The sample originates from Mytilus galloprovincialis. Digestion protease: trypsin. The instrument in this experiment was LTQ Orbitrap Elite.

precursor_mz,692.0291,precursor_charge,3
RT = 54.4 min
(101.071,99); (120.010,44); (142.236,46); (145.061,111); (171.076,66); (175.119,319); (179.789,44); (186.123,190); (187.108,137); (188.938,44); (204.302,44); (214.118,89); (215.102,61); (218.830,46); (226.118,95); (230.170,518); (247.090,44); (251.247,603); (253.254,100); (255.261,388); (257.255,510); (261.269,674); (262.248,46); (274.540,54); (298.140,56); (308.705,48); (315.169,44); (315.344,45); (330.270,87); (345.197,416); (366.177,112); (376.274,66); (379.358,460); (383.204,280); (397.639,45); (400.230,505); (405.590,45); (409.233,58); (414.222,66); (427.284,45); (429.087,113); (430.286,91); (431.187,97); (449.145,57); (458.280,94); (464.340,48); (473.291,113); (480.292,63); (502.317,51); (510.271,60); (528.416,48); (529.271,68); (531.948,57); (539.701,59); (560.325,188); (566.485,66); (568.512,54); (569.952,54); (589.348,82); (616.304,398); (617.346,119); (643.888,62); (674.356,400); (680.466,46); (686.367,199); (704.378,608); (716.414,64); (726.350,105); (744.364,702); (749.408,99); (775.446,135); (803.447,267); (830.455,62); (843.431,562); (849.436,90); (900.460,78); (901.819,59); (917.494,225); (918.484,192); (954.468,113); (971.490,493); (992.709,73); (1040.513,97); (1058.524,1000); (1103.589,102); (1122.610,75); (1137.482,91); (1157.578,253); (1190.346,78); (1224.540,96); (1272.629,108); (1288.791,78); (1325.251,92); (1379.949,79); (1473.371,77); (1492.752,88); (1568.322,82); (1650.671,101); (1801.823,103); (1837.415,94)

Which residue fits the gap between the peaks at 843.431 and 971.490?
The spacing comes out at 128.059. That corresponds to glutamine (Q), residue mass 128.059.

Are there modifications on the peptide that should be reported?
Yes, the peptide is modified: a TMT 6/10/11-plex tag on K4.

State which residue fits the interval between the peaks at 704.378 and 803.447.
Difference 99.069, in line with valine (V) (residue mass 99.068).

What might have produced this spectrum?
SGSK(tmt)DVNVSQVQSEPQR, 99%

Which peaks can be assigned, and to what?
Imm-Q at 101.071, b2 at 145.061, y1 at 175.119, int(VN-CO) at 186.123, int(VS) at 187.108, int(VN) at 214.118, int(DV) at 215.102, int(PQ) at 226.118, whole tag at 230.170, int(VSQ) at 315.169, y3-NH3 at 383.204, y3 at 400.230, int(K(tmt)D) at 473.291, int(GSK(tmt)) at 502.317, y4 at 529.271, int(SK(tmt)D) at 560.325, b4 at 589.348, y5 at 616.304, int(GSK(tmt)D) at 617.346, b5 at 704.378, y6-H2O at 726.350, y6 at 744.364, a6 at 775.446, b6 at 803.447, y7 at 843.431, b7-NH3 at 900.460, b7 at 917.494, y8-NH3 at 954.468, y8 at 971.490, y9-H2O at 1040.513, y9 at 1058.524, b9 at 1103.589

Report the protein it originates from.
Ubiquinol-cytochrome c reductase iron-sulfur subunit (MGAL_10B082079, A0A8B6CGQ6), residues 137 to 153.